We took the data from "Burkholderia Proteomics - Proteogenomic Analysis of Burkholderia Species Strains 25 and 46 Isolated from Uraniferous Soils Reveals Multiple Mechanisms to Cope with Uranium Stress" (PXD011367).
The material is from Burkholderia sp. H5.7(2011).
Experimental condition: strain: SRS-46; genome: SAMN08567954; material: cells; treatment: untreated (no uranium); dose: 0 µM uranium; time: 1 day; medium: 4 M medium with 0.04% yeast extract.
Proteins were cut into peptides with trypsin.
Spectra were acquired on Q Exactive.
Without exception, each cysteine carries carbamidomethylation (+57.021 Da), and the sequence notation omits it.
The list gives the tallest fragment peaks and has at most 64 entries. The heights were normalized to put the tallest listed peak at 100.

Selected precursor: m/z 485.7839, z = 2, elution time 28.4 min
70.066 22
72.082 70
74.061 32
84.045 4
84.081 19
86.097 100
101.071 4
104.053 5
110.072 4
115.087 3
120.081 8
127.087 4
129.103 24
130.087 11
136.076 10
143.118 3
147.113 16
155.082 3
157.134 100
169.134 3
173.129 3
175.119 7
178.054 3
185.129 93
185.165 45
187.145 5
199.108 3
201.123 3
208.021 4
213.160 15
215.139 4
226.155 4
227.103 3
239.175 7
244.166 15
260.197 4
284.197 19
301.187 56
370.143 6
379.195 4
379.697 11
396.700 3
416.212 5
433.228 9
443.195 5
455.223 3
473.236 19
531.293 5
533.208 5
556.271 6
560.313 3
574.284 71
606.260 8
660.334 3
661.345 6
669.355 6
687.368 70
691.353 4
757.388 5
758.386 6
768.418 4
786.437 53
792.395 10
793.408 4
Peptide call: ALVITGDGPK [99%]
Modified residues: none
Calculated monoisotopic mass: 969.5495 Da
Mass error: +3.9 ppm
Bond coverage: 8 of 9
Order not shown by the fragments: A1-L2
Assigned peaks: 70.066 = immonium P, 72.082 = immonium V, 74.061 = immonium T, 84.081 = immonium K-NH3, 86.097 = immonium L/I, 127.087 = internal-GP-CO, 129.103 = y1-H2O+, 130.087 = y1-NH3+, 147.113 = y1+, 155.082 = internal-GP, 157.134 = a2+, 185.129 = b2+, 185.165 = internal-LV-CO, 187.145 = internal-IT-CO, 213.160 = internal-LV, 215.139 = internal-IT, 226.155 = y2-H2O+, 244.166 = y2+, 284.197 = b3+, 301.187 = y3+, 416.212 = y4+, 455.223 = y5-H2O+, 473.236 = y5+, 556.271 = y6-H2O+, 574.284 = y6+, 669.355 = y7-H2O+, 687.368 = y7+, 786.437 = y8+